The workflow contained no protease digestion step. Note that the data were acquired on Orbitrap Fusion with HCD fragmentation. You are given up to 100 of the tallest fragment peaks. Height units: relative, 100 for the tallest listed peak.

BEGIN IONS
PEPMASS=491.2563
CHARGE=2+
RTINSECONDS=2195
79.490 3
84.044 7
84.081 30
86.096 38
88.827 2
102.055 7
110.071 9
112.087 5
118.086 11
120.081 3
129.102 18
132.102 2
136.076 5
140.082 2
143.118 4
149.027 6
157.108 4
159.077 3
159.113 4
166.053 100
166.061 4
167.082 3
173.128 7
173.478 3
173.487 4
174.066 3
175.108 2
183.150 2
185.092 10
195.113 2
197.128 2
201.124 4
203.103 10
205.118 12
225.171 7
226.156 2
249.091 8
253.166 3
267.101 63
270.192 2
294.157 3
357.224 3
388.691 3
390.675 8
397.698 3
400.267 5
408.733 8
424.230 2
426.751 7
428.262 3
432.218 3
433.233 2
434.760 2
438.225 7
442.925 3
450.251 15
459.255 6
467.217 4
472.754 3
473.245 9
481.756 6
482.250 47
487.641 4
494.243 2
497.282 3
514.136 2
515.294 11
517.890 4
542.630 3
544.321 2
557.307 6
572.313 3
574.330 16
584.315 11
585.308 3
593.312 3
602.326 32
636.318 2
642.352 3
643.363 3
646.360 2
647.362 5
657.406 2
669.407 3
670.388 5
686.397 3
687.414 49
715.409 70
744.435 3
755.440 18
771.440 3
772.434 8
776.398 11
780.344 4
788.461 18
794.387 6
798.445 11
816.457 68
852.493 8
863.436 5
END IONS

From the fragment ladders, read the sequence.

The precursor sits at m/z 491.2563 with charge 2+, so the neutral mass is 980.498 Da.

The y ladder begins at 19.018 (water plus a proton) and is read from the C-terminus:
y1 166.053: +147.035 = M(+15.99)
y2 267.101: +101.048 = T
y4 467.217: +200.116 = a gap (could be L/I + S, or T + V, in either order)
Taking the last y ion from MH+ leaves 514.29 = a stretch that the mass alone does not identify

The b series is read from the N-terminus and starts from a proton (1.007):
b2 270.192: +269.185 = a gap (could be L/I + R, in either order)
b3 357.224: +87.032 = S
b4 428.262: +71.038 = A
b5 515.294: +87.032 = S
b6 602.326: +87.032 = S
b7 715.409: +113.083 = L/I
b8 816.457: +101.048 = T
MH+ - H2O - last b ion: 147.04 = M(+15.99)

Reading, N- to C-terminus: {269.185}SASSLTM(+15.99) (unresolved stretches are given as masses). Mass does not tell L from I, so L stands for either.

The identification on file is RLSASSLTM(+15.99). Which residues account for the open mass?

Gap 269.185 -> RL (269.185)
Calculated mass 980.496 Da; observed 980.498 Da.

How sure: confident
Matched peaks:
imm(L/I): 86.096
y1-CH4SO: 102.055
imm(R-NH3): 112.087
int SA: 159.077
y1: 166.053
int LS-CO: 173.128
int LS: 201.124
y2-CH4SO: 203.103
y2-H2O: 249.091
b2-NH3: 253.166
y2: 267.101
b2: 270.192
b3: 357.224
a4: 400.267
b8++: 408.733
b4: 428.262
parent-CH4SO++: 459.255
y4: 467.217
parent-H2O++: 482.250
b5-H2O: 497.282
b5: 515.294
a6: 574.330
b6-H2O: 584.315
b6: 602.326
a7: 687.414
b7: 715.409
a8: 788.461
b8-H2O: 798.445
b8: 816.457